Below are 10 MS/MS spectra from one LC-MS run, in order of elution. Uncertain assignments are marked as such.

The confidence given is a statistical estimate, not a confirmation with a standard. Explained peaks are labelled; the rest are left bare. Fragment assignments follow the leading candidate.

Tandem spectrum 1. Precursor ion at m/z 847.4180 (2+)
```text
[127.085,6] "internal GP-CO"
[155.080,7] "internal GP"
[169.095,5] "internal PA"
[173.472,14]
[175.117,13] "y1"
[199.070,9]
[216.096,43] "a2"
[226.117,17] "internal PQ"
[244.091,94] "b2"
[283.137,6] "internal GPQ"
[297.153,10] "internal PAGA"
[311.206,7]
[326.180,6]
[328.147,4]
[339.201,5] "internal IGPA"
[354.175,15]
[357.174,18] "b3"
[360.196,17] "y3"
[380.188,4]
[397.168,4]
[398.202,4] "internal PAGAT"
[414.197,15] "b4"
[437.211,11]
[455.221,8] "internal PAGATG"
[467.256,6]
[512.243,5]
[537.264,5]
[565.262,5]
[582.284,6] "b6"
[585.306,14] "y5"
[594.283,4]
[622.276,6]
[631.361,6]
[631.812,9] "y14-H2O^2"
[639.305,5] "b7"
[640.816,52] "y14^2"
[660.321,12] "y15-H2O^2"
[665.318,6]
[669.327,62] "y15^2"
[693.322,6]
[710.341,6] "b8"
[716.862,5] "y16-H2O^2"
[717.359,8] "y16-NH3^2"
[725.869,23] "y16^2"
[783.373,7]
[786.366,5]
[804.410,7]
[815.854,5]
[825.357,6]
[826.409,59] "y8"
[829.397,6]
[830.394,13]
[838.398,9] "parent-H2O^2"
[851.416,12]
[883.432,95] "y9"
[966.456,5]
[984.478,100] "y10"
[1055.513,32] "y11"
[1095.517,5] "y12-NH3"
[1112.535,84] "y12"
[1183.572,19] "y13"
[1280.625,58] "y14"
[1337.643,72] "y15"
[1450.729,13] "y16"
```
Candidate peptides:
1) GE(cam)IGPAGATGPSGPQGQR: long shot
2) (cam)-GEIGPAGATGPSGPQGQR: long shot
The site of the modification is ambiguous.

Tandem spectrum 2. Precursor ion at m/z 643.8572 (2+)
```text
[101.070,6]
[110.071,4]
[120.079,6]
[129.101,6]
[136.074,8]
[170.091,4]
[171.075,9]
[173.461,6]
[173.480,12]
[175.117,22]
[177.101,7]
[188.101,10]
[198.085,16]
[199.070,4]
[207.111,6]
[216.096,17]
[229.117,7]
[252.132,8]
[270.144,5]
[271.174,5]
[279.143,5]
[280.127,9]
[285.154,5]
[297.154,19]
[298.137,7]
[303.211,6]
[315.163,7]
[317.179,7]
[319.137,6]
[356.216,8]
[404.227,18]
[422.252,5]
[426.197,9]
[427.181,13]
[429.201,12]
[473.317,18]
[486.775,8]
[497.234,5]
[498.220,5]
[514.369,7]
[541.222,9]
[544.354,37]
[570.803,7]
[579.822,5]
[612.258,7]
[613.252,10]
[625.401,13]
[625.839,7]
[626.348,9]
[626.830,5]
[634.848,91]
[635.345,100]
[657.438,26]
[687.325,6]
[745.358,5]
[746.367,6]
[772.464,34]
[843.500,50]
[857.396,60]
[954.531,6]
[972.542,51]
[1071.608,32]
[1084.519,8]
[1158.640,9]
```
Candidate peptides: not identified

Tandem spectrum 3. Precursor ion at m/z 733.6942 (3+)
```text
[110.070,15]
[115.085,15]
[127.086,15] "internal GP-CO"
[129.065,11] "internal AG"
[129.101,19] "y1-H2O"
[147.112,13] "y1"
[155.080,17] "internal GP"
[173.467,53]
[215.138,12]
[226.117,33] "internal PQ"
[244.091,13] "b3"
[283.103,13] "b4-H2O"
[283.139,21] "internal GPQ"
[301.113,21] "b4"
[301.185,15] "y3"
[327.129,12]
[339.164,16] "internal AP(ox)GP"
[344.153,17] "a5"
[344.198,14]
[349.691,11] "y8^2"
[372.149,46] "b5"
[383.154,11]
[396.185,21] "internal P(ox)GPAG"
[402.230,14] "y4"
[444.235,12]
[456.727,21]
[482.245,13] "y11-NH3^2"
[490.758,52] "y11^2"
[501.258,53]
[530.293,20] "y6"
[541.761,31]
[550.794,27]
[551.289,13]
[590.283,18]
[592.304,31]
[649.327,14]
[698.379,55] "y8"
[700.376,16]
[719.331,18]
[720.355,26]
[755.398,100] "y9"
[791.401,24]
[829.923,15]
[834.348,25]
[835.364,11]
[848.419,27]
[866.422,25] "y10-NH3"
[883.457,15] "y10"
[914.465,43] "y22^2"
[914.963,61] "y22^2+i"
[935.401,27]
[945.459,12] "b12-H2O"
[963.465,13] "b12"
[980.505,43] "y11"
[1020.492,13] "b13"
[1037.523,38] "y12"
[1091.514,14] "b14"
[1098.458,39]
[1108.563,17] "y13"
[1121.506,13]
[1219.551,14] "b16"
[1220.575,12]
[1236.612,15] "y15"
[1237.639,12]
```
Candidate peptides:
1) GDAGAP(ox)GPAGPVGAAGPQGPAGATGPK: long shot

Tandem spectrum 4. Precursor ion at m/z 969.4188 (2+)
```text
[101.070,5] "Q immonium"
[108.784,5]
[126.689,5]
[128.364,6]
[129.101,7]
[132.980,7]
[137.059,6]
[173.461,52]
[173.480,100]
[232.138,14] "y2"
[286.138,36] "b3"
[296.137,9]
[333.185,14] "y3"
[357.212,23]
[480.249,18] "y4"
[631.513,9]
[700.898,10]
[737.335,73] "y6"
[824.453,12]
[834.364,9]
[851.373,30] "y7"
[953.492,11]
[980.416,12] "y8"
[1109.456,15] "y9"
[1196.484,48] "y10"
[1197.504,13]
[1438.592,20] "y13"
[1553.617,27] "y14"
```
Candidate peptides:
1) IGDVN(deam)GGQSEENPC(cam)FTGR: very likely
Mods: deamidation on N5 and carbamidomethylation on C14
Molecular formula: C78H120N24O32S
Calculated mass: 1936.8221 Da
Species: Labeo rohita

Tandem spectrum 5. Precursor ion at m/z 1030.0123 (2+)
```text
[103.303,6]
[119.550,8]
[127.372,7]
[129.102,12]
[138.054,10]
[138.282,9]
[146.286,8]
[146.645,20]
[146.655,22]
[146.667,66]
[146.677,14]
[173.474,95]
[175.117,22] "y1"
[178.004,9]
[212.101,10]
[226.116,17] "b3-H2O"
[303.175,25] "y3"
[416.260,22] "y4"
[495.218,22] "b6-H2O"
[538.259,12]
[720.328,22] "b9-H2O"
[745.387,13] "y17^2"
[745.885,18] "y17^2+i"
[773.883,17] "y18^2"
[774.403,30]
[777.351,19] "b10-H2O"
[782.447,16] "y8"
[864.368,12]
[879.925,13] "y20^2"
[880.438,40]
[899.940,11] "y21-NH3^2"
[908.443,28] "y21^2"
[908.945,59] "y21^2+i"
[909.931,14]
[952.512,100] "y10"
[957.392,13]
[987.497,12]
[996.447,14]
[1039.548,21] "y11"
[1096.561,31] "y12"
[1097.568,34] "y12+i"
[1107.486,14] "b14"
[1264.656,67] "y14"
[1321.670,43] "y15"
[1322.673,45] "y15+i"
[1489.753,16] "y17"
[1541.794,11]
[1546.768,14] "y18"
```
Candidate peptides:
1) GSVGPDGPAGPAGSP(ox)GPP(ox)GVIGAR: likely

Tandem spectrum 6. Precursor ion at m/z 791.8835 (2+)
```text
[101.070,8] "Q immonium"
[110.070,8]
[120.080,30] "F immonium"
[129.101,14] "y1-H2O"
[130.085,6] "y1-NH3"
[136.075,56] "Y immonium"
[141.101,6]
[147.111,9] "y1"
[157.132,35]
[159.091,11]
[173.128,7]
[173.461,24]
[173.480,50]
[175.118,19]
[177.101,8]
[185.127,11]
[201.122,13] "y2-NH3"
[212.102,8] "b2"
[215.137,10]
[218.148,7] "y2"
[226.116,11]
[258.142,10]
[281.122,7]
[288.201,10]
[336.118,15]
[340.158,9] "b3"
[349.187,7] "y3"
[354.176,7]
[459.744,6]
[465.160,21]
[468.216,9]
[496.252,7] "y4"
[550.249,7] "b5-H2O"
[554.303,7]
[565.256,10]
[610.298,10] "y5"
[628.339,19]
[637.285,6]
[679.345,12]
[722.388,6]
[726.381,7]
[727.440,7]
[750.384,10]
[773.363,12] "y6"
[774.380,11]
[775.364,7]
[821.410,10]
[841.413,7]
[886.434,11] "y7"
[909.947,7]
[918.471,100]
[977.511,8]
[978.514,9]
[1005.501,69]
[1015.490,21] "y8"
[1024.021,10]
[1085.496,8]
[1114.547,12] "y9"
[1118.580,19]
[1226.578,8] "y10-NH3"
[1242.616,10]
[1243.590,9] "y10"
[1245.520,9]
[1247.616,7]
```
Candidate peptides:
1) NPQQ(deam)VELYNFMAK: likely
2) NPQQVELYNFMAK picked at isotope +1: long shot
The extra dalton could be deamidation or an isotope peak.
Species: Labeo rohita

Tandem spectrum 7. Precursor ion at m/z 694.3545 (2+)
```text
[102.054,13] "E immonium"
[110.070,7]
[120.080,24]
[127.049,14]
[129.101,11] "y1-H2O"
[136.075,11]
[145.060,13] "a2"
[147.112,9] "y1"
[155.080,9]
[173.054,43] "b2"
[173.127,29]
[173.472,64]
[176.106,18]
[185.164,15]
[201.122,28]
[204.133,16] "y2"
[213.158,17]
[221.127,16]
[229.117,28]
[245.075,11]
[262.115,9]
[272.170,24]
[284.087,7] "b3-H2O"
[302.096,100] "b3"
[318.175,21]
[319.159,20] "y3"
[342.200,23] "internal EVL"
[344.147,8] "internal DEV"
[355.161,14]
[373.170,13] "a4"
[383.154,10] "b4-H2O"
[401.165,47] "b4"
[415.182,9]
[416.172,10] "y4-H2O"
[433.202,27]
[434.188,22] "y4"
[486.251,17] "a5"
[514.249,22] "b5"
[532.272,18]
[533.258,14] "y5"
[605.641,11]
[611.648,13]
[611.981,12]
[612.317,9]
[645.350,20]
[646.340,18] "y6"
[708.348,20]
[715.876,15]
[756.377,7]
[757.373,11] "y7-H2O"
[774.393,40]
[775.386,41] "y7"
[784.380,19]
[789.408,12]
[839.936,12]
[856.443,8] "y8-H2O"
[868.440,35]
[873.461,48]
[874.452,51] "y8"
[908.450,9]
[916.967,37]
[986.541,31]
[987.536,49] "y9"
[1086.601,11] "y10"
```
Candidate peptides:
1) GDEVLVELVDN(deam)GK: very likely
Mods: deamidation on N11
Molecular formula: C59H98N14O24
Calculated mass: 1386.6878 Da
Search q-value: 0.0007
Species: Labeo rohita

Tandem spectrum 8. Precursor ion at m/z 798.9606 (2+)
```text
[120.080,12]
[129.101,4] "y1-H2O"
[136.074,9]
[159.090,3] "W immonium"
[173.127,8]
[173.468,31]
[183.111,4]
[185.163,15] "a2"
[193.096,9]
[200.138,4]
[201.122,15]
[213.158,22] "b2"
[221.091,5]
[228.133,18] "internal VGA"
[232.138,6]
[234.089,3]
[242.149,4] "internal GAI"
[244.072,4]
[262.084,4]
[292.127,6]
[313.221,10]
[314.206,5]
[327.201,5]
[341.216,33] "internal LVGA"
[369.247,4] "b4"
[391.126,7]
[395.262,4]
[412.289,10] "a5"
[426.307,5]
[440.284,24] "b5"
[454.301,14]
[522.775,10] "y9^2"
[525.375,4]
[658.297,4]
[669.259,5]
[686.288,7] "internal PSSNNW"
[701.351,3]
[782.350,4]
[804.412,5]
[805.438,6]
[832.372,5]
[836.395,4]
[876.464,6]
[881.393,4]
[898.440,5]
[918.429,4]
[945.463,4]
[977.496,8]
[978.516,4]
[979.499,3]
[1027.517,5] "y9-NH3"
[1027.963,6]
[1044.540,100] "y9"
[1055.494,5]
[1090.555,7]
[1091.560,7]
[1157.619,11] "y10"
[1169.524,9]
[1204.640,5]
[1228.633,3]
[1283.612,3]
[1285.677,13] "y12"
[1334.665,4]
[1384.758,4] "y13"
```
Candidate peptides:
1) VLVGAIPSSNNWIVK: likely

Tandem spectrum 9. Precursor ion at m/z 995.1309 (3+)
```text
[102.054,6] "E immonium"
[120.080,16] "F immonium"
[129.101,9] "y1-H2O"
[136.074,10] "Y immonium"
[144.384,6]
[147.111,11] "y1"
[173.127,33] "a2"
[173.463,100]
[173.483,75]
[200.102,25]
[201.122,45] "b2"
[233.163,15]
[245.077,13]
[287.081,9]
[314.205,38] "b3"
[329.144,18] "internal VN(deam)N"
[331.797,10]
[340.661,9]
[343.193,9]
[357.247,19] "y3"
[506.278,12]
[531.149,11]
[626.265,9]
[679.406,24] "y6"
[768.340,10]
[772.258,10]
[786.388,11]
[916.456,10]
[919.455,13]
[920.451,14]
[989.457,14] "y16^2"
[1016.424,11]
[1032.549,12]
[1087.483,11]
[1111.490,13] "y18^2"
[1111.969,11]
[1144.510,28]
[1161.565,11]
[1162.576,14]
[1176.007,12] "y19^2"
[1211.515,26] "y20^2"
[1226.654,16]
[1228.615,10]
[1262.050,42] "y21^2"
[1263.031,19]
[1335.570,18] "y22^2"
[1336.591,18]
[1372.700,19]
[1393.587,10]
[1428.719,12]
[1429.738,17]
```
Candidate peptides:
1) SLLFTAEDEEAC(cam)C(cam)MVN(deam)NYRPPQPLK: long shot
2) SLLFTAEDEEAC(cam)C(cam)MVNN(deam)YRPPQPLK: long shot
The site of the modification is ambiguous.

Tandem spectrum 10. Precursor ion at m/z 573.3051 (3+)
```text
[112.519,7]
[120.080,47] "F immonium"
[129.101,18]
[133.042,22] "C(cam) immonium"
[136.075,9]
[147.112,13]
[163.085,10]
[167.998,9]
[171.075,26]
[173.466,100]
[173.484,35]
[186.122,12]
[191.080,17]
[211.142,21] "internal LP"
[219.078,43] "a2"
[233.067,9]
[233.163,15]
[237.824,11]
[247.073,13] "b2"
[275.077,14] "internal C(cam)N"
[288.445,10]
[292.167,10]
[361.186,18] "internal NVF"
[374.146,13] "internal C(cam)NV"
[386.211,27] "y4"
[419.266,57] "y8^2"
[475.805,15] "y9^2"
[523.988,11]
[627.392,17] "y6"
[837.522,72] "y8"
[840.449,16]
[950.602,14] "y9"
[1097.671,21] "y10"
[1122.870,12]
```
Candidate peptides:
1) DMC(cam)NVFLPLIKPGGR picked at isotope +1: very likely
Mods: carbamidomethylation on C3
Molecular formula: C76H125N21O20S2
Calculated mass: 1715.8851 Da
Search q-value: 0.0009
Species: Labeo rohita

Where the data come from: Derived from Labeo rohita. Sample details: material: intestine tissue; treatment: vehicle (PBS injection); time: 48 hours post infection. Proteolytic enzyme: trypsin. Fragmentation by HCD; spectra measured on Orbitrap Fusion.